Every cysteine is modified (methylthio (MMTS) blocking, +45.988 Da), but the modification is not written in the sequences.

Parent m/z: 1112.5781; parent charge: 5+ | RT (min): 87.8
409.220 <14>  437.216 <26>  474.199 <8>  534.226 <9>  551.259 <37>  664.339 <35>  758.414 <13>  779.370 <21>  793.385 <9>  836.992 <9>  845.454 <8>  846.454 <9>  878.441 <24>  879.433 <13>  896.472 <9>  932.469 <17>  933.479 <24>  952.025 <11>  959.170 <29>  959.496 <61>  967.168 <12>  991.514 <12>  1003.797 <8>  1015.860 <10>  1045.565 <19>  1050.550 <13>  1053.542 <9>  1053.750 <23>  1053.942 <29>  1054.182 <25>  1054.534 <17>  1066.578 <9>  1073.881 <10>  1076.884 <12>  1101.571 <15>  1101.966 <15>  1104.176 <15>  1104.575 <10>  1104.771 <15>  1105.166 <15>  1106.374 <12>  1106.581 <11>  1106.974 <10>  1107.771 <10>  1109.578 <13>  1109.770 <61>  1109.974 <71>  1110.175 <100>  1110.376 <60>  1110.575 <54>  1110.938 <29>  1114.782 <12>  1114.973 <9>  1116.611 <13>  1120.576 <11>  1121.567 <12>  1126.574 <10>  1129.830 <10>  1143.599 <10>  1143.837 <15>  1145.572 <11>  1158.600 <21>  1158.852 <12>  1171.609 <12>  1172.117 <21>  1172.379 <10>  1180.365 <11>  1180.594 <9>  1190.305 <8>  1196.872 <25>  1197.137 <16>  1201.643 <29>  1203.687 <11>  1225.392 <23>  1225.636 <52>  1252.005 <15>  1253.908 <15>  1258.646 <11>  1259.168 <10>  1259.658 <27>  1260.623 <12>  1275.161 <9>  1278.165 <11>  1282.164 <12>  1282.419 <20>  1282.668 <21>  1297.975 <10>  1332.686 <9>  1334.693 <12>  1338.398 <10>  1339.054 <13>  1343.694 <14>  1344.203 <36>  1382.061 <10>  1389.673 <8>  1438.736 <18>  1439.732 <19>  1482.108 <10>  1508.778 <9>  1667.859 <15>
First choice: no confident match
Neutral mass: 5557.854 Da

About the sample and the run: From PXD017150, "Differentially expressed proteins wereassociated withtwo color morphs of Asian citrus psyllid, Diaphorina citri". Source organism: Diaphorina citri. enzyme=trypsin. Which instrument? Q Exactive.